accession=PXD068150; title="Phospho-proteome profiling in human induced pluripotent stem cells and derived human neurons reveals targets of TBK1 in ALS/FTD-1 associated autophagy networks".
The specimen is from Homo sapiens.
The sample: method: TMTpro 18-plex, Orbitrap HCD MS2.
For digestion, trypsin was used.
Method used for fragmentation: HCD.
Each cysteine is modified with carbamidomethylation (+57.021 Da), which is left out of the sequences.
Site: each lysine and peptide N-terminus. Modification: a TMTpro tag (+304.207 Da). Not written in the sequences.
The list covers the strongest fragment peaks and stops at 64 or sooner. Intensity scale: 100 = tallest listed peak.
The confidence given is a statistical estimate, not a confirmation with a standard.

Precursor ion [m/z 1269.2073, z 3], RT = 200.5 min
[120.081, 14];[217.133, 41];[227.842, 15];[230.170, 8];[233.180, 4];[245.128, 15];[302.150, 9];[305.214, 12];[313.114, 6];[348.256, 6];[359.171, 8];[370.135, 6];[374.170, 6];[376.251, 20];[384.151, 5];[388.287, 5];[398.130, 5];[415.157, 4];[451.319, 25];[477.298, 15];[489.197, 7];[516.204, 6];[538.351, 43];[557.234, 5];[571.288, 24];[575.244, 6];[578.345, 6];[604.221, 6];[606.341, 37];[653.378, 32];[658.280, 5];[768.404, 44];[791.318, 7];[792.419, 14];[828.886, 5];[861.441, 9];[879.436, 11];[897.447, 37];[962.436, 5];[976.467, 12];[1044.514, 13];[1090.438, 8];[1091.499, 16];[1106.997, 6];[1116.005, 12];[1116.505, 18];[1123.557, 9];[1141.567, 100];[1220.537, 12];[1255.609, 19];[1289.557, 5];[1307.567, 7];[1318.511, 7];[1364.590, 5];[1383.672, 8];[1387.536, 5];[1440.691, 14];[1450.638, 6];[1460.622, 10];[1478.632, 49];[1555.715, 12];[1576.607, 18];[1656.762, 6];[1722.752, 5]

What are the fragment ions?
451.32: y1 +K, 538.35: y2 +S, 653.38: y3 +D, 768.40: y4 +D, 897.45: y5 +E, 1044.51: y6 +F, 1141.57: y7 +P, 571.29: y7(2+), 1255.61: y8 +N, 1383.67: y10 +GA, 1440.69: y11 +G, 376.25: b1 +A, 477.30: b2 +T, 606.34: b3 +E, 792.42: b4 +W, 1318.51: b8, 1576.61: b11 +SGN, 879.44: y5-H2O, 1123.56: y7-H2O, 1107.00: y19-NH3(2+), 861.44: b5-H3PO4, 976.47: b6-H3PO4, 1091.50: b7-H3PO4, 1220.54: b8-H3PO4, 1307.57: b9-H3PO4, 1387.54: b9-H2O, 1364.59: b10-H3PO4, 1478.63: b11-H3PO4, 1722.75: b13-H3PO4, 348.26: a1, 578.35: a3, 217.13: PF-CO internal, 245.13: PF internal, 302.15: PFG internal, 359.17: NPF internal, 374.17: PFE internal, 489.20: PFED internal, 575.24: PFGGSE internal, 604.22: PFEDD internal, 120.08: immonium F, 305.21: cleaved tag

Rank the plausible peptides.
ATEWS(+79.97)DDESGNPFGGSETNGGANPFEDDSK
Conf.: confident

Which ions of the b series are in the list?
b1, b2, b3, b4, b8 and b11.